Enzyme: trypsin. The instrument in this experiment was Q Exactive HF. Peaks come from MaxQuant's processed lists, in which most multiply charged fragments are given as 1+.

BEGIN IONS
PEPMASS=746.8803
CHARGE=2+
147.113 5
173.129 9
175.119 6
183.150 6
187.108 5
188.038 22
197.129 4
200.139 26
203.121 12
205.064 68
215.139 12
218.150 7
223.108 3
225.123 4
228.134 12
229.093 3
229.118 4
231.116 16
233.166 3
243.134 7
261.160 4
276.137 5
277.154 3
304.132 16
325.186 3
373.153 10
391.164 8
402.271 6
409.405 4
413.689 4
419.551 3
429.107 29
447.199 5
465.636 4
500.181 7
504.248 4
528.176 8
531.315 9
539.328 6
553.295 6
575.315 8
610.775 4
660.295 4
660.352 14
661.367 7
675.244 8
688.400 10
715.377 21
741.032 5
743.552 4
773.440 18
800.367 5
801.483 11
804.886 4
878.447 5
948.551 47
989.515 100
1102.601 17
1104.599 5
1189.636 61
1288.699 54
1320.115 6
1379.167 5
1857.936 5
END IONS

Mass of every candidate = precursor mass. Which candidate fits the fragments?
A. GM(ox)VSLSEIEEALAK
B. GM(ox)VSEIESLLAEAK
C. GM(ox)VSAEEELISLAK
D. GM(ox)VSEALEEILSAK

Answer: A
A count of matched b and y ions gives 14 for A, 9 for B, 8 for C and 8 for D.

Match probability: 0.99
Matched peaks: 147.113 is y(1), 187.108 is int VS, 200.139 is y(2)-H2O, 205.064 is b(2), 215.139 is int EI-CO, 218.150 is y(2), 225.123 is int EI-H2O, 243.134 is int EI, 276.137 is a(3), 304.132 is b(3), 373.153 is b(4)-H2O, 391.164 is b(4), 402.271 is y(4), 504.248 is b(5), 531.315 is y(5), 660.352 is y(6), 773.440 is y(7), 989.515 is y(9), 1102.601 is y(10), 1189.636 is y(11), 1288.699 is y(12)